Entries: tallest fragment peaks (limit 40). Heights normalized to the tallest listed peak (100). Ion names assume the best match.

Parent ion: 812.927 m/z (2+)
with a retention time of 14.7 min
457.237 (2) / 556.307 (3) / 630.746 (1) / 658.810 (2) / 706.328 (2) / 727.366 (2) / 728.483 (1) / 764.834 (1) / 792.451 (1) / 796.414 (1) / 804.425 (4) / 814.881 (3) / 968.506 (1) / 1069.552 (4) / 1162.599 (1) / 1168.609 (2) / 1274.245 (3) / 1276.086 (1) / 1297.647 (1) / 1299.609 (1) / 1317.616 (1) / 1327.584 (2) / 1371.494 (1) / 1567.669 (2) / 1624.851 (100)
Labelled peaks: 727.366 is y7; 968.506 is y9; 1069.552 is y10; 1168.609 is y11; 1297.647 is y12; 457.237 is b5; 556.307 is b6; 804.425 is precursor-17(2+); 1624.851 is precursor
Best candidate: GKAAEVTIQSTGTFSK - 90%
Modifications: none; Molecular formula: C70H117N19O25; Calculated monoisotopic mass: 1623.8468 Da; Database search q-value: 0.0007; Cleavage: one end was not made by the enzyme

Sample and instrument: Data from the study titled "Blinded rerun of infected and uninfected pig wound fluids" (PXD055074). Species sampled: Sus scrofa domesticus. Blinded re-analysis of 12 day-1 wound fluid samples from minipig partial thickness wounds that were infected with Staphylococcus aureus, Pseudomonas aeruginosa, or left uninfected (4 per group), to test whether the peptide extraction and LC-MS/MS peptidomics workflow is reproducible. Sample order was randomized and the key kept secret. The sample: material: wound fluid from dressing; time: 24 hours post infection (day 1); extract: endogenous peptides (30 kDa filtrate). The digesting enzyme was trypsin. For these measurements the instrument was timsTOF HT.